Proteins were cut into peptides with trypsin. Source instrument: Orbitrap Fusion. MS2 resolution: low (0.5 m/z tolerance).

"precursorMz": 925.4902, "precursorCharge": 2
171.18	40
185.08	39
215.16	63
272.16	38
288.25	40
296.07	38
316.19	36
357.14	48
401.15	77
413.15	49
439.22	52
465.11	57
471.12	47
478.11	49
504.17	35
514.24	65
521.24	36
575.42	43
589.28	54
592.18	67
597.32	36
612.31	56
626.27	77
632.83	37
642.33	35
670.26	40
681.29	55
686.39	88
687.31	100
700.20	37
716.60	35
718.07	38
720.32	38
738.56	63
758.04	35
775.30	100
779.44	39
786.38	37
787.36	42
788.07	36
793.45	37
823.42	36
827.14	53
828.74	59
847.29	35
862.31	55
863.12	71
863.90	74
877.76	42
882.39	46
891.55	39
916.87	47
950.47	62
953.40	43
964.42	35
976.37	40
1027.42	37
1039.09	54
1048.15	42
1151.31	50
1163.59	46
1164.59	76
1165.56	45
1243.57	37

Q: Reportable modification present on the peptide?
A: None.

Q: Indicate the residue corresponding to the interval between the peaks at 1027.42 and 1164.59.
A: The distance between the peaks is 137.17, which fits the residue mass of histidine (H), 137.06.

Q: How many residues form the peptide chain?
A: The peptide is 17 residues long.

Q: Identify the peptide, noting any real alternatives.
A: SLLTNASPGWHPPFGLR
Probability correct: 95%

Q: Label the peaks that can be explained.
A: y2 (288.25), y5 (589.28), y6 (686.39), b7 (687.31), y7 (823.42), precursor-18^2+ (916.87), b10 (1027.42), y10 (1163.59), b11 (1164.59), b11 isotope (1165.56)

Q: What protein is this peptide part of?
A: Protein splicing site (Tery_0425, Q119D9), residues 1767 to 1783.

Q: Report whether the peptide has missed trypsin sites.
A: No missed cleavages.

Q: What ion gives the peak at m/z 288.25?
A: m/z 288.25, ion y2, the last 2 residues (LR), charge 1+.

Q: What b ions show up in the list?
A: b7, b10 and b11.